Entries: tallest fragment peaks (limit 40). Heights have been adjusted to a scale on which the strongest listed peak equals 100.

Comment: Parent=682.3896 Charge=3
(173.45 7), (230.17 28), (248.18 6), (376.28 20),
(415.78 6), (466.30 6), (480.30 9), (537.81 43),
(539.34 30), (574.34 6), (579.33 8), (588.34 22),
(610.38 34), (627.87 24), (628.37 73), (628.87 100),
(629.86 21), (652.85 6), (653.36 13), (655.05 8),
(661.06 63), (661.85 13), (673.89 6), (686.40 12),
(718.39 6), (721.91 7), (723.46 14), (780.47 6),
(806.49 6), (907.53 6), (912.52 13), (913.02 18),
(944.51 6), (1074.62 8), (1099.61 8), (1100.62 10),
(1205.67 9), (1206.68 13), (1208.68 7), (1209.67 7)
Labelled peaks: precursor-CH4SO+++ at 661.06, b6++ at 537.81, y3 at 610.38, y2 at 539.34, cleaved tag at 230.17, b7++ at 588.34, y1 at 376.28, y4 at 723.46, b8++ at 661.85, b5++ at 480.30, b6 at 1074.62, b7-H2O++ at 579.33, b9++ at 718.39, y5-CH4SO at 806.49, b4++ at 415.78, b8-H2O++ at 652.85
Putative IDs:
- [TMT6plex]-K[TMT6plex]TAAEDTM[Oxidation]LAYK[TMT6plex] | 0.50
- [TMT6plex]-K[TMT6plex]TAAEDTM[Oxidation]IAYK[TMT6plex] | 0.50
Precursor neutral mass: 2044.147 Da

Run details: The sample originates from Arabidopsis thaliana. Sample details: material: seedling. The protein sample was treated with trypsin for digestion. Recorded with HCD fragmentation (instrument: Q Exactive).